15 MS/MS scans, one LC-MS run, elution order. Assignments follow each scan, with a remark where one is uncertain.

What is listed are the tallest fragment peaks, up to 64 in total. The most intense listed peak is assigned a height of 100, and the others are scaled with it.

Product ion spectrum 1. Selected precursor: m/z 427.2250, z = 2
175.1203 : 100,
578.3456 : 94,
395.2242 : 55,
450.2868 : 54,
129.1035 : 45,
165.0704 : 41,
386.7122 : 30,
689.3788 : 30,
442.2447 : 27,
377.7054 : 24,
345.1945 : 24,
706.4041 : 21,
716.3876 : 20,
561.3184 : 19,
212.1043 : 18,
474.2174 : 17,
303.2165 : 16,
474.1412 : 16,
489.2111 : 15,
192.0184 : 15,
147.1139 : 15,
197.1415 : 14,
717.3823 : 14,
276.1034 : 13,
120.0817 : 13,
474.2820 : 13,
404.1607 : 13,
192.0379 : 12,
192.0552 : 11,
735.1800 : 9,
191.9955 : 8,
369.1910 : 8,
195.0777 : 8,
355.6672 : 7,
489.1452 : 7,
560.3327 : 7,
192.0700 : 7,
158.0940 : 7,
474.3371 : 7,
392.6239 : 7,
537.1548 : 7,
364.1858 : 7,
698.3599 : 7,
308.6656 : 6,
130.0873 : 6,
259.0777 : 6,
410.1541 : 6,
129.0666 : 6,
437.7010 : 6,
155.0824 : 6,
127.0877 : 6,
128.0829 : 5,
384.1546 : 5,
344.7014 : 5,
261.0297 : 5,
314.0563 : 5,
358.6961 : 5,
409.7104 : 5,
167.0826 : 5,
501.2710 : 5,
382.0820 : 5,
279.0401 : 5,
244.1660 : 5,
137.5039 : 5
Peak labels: 578.3456 = y5; 395.2242 = precursor-CH4SO^2; 450.2868 = y3; 129.1035 = y1-H2O; 689.3788 = y6-NH3; 345.1945 = y6-NH3^2; 706.4041 = y6; 561.3184 = y5-NH3; 212.1043 = b2-CH4SO; 303.2165 = y2; 147.1139 = y1; 276.1034 = b2; 120.0817 = F immonium; 404.1607 = b4; 130.0873 = y1-NH3; 259.0777 = b2-NH3
Proposed peptide: M(ox)QAGFRK
Chance of being right: 99%
Molecular formula: C36H60N12O10S | Precursor mass error: +9.2 ppm | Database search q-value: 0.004 | Peptide ends: one end was not made by the enzyme

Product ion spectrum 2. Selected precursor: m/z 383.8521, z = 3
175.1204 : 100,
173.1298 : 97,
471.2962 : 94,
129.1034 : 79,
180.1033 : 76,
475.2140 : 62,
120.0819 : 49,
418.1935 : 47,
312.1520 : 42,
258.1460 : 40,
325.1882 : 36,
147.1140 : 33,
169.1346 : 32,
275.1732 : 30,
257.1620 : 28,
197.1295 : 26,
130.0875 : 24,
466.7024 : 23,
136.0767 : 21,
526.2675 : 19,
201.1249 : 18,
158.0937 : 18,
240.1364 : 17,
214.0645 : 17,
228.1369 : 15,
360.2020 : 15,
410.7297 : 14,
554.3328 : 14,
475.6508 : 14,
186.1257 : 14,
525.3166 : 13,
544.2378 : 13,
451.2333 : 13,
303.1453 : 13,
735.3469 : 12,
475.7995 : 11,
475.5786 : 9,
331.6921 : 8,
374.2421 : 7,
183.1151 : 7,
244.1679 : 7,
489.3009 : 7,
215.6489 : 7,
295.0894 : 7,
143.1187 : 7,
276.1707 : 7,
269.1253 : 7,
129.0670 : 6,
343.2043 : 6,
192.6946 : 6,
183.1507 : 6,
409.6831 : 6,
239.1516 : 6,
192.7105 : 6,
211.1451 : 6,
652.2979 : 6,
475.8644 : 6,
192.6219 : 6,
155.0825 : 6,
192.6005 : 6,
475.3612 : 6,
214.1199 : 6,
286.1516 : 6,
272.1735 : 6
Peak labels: 175.1204 = y1; 173.1298 = a2; 475.2140 = y7^2; 418.1935 = y6^2; 312.1520 = y4^2; 325.1882 = internal LNP; 466.7024 = y7-NH3^2; 201.1249 = b2; 158.0937 = y1-NH3; 303.1453 = y4-H2O^2; 183.1151 = b2-H2O; 409.6831 = y6-NH3^2
Proposed peptide: SLNPDEM(diox)RR
Chance of being right: 85%
Other possibilities: none of these (confidence 15%)
Molecular formula: C44H76N16O18S | Precursor mass error: +8.7 ppm | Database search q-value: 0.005

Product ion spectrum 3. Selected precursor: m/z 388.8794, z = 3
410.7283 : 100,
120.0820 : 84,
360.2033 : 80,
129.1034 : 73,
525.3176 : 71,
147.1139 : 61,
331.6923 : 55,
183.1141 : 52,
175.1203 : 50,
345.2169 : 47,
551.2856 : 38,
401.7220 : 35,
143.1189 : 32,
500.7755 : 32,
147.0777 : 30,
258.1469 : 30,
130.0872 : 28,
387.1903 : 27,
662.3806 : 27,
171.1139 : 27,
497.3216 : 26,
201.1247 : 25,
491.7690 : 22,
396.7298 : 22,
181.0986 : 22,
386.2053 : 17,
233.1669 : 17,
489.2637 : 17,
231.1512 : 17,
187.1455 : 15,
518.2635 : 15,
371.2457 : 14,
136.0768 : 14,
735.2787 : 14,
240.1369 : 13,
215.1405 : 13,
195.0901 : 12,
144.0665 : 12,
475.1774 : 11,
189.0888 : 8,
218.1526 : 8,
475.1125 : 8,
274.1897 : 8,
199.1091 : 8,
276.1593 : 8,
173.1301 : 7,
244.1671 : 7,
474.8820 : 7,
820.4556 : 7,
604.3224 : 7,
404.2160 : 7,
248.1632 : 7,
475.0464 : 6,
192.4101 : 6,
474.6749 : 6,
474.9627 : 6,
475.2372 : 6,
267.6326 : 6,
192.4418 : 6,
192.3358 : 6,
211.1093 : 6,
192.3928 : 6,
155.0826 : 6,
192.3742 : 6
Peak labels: 410.7283 = b8^2; 360.2033 = b7^2; 525.3176 = b5; 331.6923 = b6^2; 401.7220 = b8-H2O^2; 500.7755 = b10-H2O^2; 147.0777 = y2; 662.3806 = b6; 497.3216 = a5; 820.4556 = b8
Proposed peptide: RSPALHGTPTAG
Chance of being right: 60%
Other possibilities: none of these (confidence 40%)

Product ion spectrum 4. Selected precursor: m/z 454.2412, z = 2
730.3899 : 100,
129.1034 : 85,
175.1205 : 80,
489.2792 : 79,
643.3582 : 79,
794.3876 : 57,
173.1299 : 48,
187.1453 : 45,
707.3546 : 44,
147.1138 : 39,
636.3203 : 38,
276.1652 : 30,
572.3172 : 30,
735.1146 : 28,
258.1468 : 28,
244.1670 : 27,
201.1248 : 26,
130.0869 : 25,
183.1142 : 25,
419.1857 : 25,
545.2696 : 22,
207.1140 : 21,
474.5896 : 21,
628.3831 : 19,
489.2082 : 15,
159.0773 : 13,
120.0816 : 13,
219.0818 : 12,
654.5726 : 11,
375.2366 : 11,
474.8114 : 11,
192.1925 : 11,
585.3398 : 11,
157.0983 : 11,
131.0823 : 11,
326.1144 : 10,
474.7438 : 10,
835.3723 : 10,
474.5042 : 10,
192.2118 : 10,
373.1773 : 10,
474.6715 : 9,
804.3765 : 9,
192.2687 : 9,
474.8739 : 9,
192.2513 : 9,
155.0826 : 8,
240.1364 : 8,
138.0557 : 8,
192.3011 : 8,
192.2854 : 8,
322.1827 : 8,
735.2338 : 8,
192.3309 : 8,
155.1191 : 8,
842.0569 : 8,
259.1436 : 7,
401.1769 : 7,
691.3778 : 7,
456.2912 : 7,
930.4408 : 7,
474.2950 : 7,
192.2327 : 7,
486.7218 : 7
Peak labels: 730.3899 = y7-CH4SO; 175.1205 = y1; 489.2792 = y4; 643.3582 = y6-CH4SO; 794.3876 = y7; 173.1299 = a2; 707.3546 = y6; 636.3203 = y5; 276.1652 = y2; 572.3172 = y5-CH4SO; 244.1670 = a3; 201.1248 = b2; 183.1142 = b2-H2O; 375.2366 = y3; 259.1436 = y2-NH3
Proposed peptide: LSAM(ox)NVTR
Chance of being right: 99%
Molecular formula: C36H66N12O13S | Precursor mass error: +9.4 ppm | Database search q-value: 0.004 | Peptide ends: one end was not made by the enzyme

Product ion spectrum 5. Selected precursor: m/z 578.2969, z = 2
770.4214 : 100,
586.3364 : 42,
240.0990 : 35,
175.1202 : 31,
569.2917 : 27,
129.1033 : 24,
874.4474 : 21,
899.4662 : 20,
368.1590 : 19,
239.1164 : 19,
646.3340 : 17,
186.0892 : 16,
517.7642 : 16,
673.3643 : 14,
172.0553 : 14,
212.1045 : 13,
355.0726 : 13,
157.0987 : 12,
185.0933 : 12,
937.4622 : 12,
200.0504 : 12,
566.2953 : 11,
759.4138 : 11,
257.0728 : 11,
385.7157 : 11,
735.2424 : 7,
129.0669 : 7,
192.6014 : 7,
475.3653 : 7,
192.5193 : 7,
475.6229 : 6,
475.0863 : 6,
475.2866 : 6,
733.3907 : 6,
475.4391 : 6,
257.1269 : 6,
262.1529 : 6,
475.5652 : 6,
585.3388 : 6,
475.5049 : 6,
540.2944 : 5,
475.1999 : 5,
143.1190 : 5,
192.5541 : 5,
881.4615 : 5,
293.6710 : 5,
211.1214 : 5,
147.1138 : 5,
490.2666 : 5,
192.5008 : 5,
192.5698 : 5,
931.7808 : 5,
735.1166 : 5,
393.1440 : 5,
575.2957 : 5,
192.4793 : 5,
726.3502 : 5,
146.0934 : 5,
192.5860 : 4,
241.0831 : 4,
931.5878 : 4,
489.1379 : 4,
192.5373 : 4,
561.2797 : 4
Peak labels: 770.4214 = y7; 586.3364 = y5; 240.0990 = b2-NH3; 175.1202 = y1; 569.2917 = precursor-H2O^2; 899.4662 = y8; 368.1590 = b3-H2O; 239.1164 = b2-H2O; 673.3643 = y6; 212.1045 = internal PN; 157.0987 = internal PS-CO; 185.0933 = internal PS; 385.7157 = y7^2; 257.1269 = b2; 262.1529 = y2; 881.4615 = y8-H2O; 293.6710 = y5^2
Proposed peptide: QQEPSPNLSR
Chance of being right: 99%
Molecular formula: C47H78N16O18 | Precursor mass error: +9.7 ppm | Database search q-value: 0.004 | Peptide ends: one end was not made by the enzyme

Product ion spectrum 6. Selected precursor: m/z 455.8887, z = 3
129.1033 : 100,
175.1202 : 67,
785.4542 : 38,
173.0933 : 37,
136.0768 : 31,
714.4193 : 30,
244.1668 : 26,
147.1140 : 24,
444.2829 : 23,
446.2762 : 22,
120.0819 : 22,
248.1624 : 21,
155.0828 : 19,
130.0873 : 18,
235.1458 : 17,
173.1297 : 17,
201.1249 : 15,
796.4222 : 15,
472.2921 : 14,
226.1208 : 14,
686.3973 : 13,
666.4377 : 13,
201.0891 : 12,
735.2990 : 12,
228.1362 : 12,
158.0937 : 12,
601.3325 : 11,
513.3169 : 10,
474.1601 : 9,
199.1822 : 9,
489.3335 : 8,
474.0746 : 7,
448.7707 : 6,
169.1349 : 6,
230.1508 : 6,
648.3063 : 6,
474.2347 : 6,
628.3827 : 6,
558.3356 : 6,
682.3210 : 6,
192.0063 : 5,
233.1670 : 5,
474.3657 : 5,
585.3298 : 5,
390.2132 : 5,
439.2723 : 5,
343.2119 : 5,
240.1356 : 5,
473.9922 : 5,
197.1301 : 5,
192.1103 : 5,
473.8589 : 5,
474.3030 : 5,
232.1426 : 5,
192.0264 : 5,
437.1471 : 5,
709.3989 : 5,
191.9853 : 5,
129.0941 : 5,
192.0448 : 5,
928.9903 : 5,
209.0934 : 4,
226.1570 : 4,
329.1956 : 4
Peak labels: 129.1033 = y1-H2O; 173.0933 = a2; 147.1140 = y1; 444.2829 = y4; 248.1624 = y2; 130.0873 = y1-NH3; 201.0891 = b2; 230.1508 = y2-H2O
Proposed peptide: AEDKEW(ox)M(ox)PVTK
Chance of being right: 35%
Other possibilities: none of these (confidence 65%)

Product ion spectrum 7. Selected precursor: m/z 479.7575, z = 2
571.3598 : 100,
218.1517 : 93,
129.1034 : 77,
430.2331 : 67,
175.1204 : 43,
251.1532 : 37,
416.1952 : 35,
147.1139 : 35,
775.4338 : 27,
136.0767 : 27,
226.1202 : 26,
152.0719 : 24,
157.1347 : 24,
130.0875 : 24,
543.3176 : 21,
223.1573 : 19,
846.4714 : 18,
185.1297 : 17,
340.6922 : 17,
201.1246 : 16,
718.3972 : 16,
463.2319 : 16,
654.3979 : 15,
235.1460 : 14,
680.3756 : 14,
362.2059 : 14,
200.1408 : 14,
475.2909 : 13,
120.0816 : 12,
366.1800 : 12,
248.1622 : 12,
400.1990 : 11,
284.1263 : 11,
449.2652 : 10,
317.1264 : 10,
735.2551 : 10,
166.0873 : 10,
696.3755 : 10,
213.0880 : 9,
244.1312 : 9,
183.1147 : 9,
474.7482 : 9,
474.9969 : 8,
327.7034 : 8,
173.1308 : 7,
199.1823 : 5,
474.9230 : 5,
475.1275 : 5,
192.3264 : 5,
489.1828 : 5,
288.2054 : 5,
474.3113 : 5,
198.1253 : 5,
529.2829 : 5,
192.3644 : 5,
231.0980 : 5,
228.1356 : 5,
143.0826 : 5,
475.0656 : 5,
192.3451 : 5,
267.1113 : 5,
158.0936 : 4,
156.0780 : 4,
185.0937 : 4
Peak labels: -
Proposed peptide: none found

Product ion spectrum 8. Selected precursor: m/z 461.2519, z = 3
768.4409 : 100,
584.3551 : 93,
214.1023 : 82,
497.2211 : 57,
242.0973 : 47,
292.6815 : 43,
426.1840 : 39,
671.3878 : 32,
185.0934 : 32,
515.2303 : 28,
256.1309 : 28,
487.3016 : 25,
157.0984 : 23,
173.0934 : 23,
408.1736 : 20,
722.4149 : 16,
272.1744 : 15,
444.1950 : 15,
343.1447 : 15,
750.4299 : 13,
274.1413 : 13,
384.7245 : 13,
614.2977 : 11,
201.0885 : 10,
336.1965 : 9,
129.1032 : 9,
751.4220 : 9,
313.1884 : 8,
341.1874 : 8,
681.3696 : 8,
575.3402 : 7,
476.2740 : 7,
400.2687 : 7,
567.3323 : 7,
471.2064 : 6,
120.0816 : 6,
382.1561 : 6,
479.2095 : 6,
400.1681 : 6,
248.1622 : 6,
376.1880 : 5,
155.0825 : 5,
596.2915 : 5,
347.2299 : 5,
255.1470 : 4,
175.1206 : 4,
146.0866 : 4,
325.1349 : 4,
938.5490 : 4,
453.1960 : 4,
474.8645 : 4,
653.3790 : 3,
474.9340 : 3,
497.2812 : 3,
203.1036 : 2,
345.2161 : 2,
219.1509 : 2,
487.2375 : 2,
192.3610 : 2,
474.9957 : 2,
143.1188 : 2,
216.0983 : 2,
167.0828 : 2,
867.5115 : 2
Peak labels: -
Proposed peptide: unassigned

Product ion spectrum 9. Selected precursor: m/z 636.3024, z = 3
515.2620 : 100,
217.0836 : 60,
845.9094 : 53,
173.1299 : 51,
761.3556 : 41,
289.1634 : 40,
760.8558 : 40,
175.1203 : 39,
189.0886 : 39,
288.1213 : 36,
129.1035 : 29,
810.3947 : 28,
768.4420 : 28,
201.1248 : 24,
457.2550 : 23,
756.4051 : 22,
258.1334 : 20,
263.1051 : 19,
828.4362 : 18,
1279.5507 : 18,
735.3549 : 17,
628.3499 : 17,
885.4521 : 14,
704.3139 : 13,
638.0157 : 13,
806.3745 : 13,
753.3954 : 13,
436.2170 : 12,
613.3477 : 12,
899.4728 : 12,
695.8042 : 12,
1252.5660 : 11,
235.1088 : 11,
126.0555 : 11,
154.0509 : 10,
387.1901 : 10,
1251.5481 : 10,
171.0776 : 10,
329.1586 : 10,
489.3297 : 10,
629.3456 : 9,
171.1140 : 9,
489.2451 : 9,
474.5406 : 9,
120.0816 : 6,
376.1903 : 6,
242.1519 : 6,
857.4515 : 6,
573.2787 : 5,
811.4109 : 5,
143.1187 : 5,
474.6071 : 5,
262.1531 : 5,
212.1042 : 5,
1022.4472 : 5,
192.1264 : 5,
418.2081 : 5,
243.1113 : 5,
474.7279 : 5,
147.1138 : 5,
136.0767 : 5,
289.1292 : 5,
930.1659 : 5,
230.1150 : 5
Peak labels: 515.2620 = y4; 217.0836 = b2; 845.9094 = y15^2; 761.3556 = y13^2 iso1; 289.1634 = y2; 760.8558 = y13^2; 175.1203 = y1; 189.0886 = a2; 288.1213 = b3; 810.3947 = y14^2; 756.4051 = y7; 258.1334 = y4^2; 1279.5507 = b12; 628.3499 = y5; 885.4521 = y8; 704.3139 = y12^2; 695.8042 = y12-NH3^2; 387.1901 = b4; 1251.5481 = a12; 171.1140 = internal AV; 242.1519 = internal LQ; 143.1187 = internal AV-CO; 1022.4472 = b9; 418.2081 = y3
Proposed peptide: SEAVLQQEDEGALPENR with a sodium ion in place of a proton (+21.982 Da) (unlocalised)
Chance of being right: 90%

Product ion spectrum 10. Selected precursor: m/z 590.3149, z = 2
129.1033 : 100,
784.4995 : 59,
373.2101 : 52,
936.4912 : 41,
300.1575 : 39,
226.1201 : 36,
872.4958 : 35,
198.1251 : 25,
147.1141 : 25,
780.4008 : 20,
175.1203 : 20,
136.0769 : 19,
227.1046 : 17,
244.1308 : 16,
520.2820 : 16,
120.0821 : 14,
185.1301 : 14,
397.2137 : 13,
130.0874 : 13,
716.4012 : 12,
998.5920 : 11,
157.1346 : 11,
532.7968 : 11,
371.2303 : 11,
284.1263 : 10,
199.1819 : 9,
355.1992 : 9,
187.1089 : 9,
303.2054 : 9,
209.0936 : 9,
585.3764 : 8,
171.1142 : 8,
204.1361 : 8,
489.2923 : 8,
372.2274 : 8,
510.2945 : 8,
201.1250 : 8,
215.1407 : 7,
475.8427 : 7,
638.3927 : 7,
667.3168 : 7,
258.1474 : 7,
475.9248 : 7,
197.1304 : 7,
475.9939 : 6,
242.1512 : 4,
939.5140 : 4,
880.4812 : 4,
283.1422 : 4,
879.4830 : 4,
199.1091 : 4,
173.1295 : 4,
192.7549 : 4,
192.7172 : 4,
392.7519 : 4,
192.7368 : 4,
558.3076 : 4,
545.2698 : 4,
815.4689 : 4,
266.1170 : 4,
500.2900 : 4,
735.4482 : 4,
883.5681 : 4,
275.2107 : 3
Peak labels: 129.1033 = y1-H2O; 373.2101 = y3; 936.4912 = y8; 226.1201 = b2-H2O; 872.4958 = y8-CH4SO; 147.1141 = y1; 780.4008 = y6; 227.1046 = b2-NH3; 244.1308 = b2; 520.2820 = y4; 120.0821 = F immonium; 130.0874 = y1-NH3; 716.4012 = y6-CH4SO; 532.7968 = y9^2; 284.1263 = b3-NH3; 355.1992 = y3-H2O; 667.3168 = y5; 258.1474 = y2-H2O; 283.1422 = b3-H2O; 815.4689 = y7-CH4SO
Proposed peptide: N(deam)KGVLM(ox)FPEK
Chance of being right: 99%
Molecular formula: C53H86N12O16S | Precursor mass error: +12.5 ppm | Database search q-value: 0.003

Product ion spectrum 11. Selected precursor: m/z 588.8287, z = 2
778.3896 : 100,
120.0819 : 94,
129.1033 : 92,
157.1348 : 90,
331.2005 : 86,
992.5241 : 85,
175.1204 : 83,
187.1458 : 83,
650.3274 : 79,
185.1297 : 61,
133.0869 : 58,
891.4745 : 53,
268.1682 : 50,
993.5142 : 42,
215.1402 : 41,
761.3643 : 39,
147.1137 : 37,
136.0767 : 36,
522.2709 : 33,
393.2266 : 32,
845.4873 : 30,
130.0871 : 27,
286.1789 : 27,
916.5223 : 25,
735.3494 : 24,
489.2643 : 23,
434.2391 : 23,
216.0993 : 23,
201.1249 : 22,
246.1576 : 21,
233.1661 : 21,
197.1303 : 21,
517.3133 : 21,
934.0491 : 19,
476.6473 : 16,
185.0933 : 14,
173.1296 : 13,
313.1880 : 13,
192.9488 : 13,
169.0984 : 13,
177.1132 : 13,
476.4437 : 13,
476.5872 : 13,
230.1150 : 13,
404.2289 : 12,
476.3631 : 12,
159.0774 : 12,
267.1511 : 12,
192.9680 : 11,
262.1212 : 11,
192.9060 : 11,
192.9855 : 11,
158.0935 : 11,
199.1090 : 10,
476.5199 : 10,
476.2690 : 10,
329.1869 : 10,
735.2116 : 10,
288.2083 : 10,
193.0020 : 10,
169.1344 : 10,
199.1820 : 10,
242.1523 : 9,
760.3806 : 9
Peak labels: 778.3896 = y6; 120.0819 = F immonium; 157.1348 = a2; 992.5241 = y8; 175.1204 = y1; 187.1458 = internal LT-CO; 650.3274 = y5; 185.1297 = b2; 891.4745 = y7; 268.1682 = b3-H2O; 215.1402 = internal LT; 761.3643 = y6-NH3; 522.2709 = y4; 393.2266 = y3; 286.1789 = b3; 246.1576 = y2; 197.1303 = internal LT-H2O; 158.0935 = y1-NH3; 242.1523 = internal LQ; 760.3806 = y6-H2O
Proposed peptide: ALTLQQEFAR
Chance of being right: 99%
Molecular formula: C52H85N15O16 | Precursor mass error: +11.0 ppm | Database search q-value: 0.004 | Peptide ends: one end was not made by the enzyme

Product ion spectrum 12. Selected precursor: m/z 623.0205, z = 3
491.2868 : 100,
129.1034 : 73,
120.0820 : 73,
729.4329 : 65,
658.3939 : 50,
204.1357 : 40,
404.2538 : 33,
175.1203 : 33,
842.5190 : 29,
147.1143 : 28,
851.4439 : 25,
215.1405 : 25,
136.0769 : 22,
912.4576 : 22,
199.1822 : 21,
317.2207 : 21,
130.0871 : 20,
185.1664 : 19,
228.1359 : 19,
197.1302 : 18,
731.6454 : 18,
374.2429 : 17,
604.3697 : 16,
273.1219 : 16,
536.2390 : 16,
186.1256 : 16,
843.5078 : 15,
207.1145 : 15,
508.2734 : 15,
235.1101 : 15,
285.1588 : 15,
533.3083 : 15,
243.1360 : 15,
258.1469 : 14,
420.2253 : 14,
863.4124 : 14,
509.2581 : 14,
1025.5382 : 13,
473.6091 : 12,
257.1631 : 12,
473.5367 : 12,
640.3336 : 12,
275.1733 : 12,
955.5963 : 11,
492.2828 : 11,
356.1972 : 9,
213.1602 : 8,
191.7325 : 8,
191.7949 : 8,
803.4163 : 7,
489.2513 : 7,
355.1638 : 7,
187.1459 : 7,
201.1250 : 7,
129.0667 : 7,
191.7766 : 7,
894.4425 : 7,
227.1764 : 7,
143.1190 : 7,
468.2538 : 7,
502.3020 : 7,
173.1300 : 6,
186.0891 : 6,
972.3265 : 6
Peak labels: 129.1034 = y1-H2O; 729.4329 = y7; 658.3939 = y6; 842.5190 = y8; 147.1143 = y1; 215.1405 = a2; 912.4576 = b10; 130.0871 = y1-NH3; 228.1359 = internal AGV; 374.2429 = y3; 273.1219 = internal SGQ; 285.1588 = internal GVQ; 243.1360 = b2; 258.1469 = y2-NH3; 1025.5382 = b11; 257.1631 = y2-H2O; 640.3336 = b7; 275.1733 = y2; 955.5963 = y9; 356.1972 = internal QVQ; 894.4425 = b10-H2O; 502.3020 = y4
Proposed peptide: LEGGSPVSGQLLAGVQVQK
Chance of being right: 99%
Molecular formula: C81H139N23O27 | Precursor mass error: +9.9 ppm | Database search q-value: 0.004 | Peptide ends: one end was not made by the enzyme

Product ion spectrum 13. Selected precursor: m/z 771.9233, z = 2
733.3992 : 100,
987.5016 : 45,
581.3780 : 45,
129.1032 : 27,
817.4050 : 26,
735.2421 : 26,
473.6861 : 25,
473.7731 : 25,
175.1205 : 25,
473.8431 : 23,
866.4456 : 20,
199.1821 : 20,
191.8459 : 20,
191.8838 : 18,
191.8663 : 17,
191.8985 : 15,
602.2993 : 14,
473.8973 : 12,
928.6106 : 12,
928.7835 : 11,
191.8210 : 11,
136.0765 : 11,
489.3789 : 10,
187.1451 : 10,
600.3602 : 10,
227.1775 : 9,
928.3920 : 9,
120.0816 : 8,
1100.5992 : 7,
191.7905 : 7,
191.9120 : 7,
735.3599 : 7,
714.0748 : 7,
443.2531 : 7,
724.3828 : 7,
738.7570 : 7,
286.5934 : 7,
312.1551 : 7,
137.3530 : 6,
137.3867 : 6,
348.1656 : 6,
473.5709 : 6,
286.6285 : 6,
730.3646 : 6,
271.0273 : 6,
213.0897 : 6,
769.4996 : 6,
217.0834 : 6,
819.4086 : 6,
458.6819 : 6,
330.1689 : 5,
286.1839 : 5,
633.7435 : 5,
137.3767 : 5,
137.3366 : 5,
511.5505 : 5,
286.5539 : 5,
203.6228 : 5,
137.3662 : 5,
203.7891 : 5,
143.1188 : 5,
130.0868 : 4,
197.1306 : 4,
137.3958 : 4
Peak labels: 987.5016 = y8; 817.4050 = y6; 175.1205 = y1; 199.1821 = a2; 602.2993 = y4; 227.1775 = b2; 1100.5992 = y9; 443.2531 = b4; 730.3646 = y5
Proposed peptide: LLDTIGISQPQW(ox)R
Chance of being right: 60%
Other possibilities: LLDTIGISQP(ox)QWR (confidence 15%); none of these (confidence 25%)

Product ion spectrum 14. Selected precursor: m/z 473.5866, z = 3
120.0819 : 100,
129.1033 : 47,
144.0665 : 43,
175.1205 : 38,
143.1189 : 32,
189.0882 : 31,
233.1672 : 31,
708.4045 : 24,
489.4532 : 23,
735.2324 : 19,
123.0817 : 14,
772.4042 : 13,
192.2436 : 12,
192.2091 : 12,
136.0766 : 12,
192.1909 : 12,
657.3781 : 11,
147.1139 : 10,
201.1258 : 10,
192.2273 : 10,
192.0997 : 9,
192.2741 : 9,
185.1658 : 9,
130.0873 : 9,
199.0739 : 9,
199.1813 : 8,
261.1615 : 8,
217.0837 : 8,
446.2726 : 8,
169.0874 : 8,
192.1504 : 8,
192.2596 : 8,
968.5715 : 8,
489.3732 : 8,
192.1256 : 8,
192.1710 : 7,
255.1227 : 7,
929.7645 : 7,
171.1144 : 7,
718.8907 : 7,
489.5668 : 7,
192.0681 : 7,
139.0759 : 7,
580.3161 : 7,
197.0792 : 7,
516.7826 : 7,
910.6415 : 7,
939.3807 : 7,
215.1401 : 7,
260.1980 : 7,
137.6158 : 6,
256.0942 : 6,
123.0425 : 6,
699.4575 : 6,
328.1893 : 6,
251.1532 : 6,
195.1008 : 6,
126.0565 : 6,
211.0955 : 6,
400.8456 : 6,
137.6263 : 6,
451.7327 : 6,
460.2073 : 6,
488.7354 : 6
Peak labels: 120.0819 = F immonium; 129.1033 = y1-H2O; 189.0882 = a2; 708.4045 = y6-CH4SO; 772.4042 = y6; 657.3781 = y5; 147.1139 = y1; 130.0873 = y1-NH3; 199.0739 = b2-H2O; 217.0837 = b2; 516.7826 = y8^2; 260.1980 = y2; 256.0942 = b3-H2O
Proposed peptide: DTGIFLDLM(ox)HLK
Chance of being right: 60%
Other possibilities: DTGIFLDLMH(ox)LK (confidence 15%); none of these (confidence 25%)

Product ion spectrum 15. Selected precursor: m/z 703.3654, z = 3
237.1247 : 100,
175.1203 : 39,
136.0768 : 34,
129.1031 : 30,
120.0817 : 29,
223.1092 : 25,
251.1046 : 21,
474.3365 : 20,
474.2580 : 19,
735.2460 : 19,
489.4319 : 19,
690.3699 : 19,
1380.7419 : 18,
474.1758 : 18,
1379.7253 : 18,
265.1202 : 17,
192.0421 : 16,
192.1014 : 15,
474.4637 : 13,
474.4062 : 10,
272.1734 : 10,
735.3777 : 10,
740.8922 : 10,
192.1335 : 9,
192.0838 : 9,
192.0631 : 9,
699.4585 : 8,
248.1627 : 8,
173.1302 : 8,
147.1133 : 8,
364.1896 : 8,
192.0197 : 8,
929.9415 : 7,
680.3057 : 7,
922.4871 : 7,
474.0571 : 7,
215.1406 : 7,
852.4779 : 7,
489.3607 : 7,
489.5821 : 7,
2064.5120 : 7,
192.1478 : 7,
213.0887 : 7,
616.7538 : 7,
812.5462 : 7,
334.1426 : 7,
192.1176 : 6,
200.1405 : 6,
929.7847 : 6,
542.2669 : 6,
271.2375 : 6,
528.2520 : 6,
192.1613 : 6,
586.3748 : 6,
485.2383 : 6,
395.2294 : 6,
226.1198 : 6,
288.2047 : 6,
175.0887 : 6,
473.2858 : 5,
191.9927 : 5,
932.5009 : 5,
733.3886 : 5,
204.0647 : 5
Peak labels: 237.1247 = a2; 136.0768 = Y immonium; 129.1031 = y1-H2O; 120.0817 = F immonium; 690.3699 = y11^2; 1379.7253 = y11; 265.1202 = b2; 740.8922 = y12^2; 248.1627 = y2; 147.1133 = y1; 364.1896 = internal SYL; 922.4871 = y15^2; 852.4779 = y7; 334.1426 = b3-H2O; 528.2520 = internal PDLW(ox); 395.2294 = y3
Proposed peptide: TYSYLTPDLW(ox)KETVFTK
Chance of being right: 30%
Other possibilities: TYSYLTP(ox)DLWKETVFTK (confidence 5%); none of these (confidence 65%)

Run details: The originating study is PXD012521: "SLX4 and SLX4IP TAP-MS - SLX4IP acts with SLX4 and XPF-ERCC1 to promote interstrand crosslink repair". Origin (species): Homo sapiens. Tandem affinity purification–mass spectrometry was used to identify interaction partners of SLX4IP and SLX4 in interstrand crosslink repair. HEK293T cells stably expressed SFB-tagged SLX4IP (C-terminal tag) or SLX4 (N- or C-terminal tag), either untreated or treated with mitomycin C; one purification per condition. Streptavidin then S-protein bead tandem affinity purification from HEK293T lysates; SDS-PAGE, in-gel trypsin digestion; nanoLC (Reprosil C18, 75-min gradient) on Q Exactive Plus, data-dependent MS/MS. Experimental condition: strain: HEK293T; material: cells; treatment: untreated; extract: tandem affinity purification (streptavidin and S-protein beads). Digestion was done with trypsin. Tandem mass spectra were obtained by HCD.